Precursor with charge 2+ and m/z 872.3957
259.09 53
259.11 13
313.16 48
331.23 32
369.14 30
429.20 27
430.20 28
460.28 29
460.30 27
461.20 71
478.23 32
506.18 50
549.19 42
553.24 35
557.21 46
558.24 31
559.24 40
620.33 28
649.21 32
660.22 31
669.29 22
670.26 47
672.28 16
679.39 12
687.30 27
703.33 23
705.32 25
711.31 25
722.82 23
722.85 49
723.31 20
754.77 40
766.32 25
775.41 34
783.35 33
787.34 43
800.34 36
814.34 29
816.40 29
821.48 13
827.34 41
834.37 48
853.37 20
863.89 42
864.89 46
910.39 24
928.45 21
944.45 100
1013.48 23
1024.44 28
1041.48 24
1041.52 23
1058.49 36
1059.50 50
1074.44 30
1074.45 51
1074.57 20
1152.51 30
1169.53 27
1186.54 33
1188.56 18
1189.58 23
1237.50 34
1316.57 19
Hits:
  AVEEEQNGALY[Phospho]EAIK, near certain
Modifications: phosphorylation on Y11 | Calculated monoisotopic mass: 1742.7764 Da | Intensity explained: 27% | Protein match: F-box only protein 9 (FBXO9, Q9UK97) | Location: 101-115 | Protein's organism: Homo sapiens
Marked peaks:
- y3 +AIK, 331.23
- y4 +E, 460.28
- y6 +LY[Phospho], 816.40
- y8 +GA, 944.45
- y9 +N, 1058.49
- y10 +Q, 1186.54
- y12++ +EE, 722.82
- y13++ +E, 787.34
- b4, 429.20
- b5 +E, 558.24
- b7 +QN, 800.34
- b10 +GAL, 1041.48
- y10-NH3, 1169.53
- b9-H2O, 910.39
- a10, 1013.48
- parent-NH3++, 863.89

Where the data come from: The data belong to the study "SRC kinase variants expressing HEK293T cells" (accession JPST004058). This one is from Homo sapiens. Experimental condition: strain: HEK293T; material: cell lysate; extract: TiO2 phosphopeptide enrichment. The proteins underwent trypsin digestion.